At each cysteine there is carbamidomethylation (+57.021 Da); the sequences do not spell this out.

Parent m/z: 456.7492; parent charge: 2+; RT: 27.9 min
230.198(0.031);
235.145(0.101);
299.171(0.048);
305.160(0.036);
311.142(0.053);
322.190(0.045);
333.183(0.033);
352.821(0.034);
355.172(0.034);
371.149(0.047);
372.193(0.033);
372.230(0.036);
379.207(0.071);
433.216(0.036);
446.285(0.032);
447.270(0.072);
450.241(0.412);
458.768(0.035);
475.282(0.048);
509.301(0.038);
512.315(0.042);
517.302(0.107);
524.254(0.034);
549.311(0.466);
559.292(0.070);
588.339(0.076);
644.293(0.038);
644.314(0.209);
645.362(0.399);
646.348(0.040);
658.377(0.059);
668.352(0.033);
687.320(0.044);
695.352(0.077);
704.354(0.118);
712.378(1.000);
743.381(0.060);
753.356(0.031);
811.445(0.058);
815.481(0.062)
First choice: LSYVQFR, 98%
Mass error: -2.9 ppm
Matched intensity: 48%
Cleavages seen: 4 of 6
Source protein: Lipoprotein (B7Z12_04350, A0A258DBU2)
Species: Caulobacter vibrioides
Observed mass: 911.484 Da
Order not shown by the fragments: L1-S2, F6-R7
Identified fragments:
m/z 322.190: y2
m/z 450.241: y3
m/z 549.311: y4
m/z 712.378: y5
m/z 305.160: y2-NH3
m/z 433.216: y3-NH3
m/z 695.352: y5-NH3

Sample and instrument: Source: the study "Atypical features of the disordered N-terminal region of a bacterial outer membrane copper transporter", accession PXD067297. The sample was obtained from Caulobacter vibrioides NA1000. Sample details: strain: NA1000; medium: PYE. Digestion: trypsin. The instrument in this experiment was timsTOF Pro.